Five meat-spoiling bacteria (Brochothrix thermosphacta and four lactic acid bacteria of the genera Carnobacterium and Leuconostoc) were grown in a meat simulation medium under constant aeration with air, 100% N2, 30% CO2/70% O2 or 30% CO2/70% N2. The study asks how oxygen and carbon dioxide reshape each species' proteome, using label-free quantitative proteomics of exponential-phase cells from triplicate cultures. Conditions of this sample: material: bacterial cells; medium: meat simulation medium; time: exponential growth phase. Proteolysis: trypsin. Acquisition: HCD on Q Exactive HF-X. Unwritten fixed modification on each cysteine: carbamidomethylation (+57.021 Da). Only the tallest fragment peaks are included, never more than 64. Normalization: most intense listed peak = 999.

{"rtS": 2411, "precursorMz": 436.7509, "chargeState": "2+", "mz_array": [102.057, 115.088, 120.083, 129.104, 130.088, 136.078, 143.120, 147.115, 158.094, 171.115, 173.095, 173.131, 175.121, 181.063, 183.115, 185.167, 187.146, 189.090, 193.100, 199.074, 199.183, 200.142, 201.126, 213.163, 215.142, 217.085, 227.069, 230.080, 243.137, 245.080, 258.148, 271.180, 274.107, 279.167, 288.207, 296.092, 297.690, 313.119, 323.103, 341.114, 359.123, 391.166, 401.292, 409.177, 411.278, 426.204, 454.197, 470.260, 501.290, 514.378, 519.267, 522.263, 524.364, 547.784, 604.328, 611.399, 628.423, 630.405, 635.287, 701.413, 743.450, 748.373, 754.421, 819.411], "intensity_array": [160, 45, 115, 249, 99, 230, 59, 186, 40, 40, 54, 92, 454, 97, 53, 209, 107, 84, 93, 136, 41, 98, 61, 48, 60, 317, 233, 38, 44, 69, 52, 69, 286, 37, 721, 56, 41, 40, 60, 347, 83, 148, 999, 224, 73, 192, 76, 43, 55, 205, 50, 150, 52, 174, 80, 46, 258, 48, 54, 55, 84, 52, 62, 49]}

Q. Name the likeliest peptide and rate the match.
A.
  EDNIILR: near certain, 99%

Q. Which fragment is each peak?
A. 102.057 -> a1 | 158.094 -> y1-NH3 | 175.121 -> y1 | 217.085 -> a2 | 227.069 -> b2-H2O | 230.080 -> int DN | 245.080 -> b2 | 271.180 -> y2-NH3 | 288.207 -> y2 | 341.114 -> b3-H2O | 359.123 -> b3 | 401.292 -> y3 | 454.197 -> b4-H2O | 514.378 -> y4 | 611.399 -> y5-NH3 | 628.423 -> y5 | 743.450 -> y6

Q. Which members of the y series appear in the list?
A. y1, y2, y3, y4, y5 and y6.

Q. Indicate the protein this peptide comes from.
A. tRNA uridine 5-carboxymethylaminomethyl modification enzyme MnmG (mnmG, A0AAW9JS94, Carnobacterium maltaromaticum), residues 117 to 123.

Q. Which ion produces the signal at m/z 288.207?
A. The ion y2 gives the peak at m/z 288.207; it corresponds to the last 2 residues (LR), charge 1+.

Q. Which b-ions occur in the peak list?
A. b2 and b3.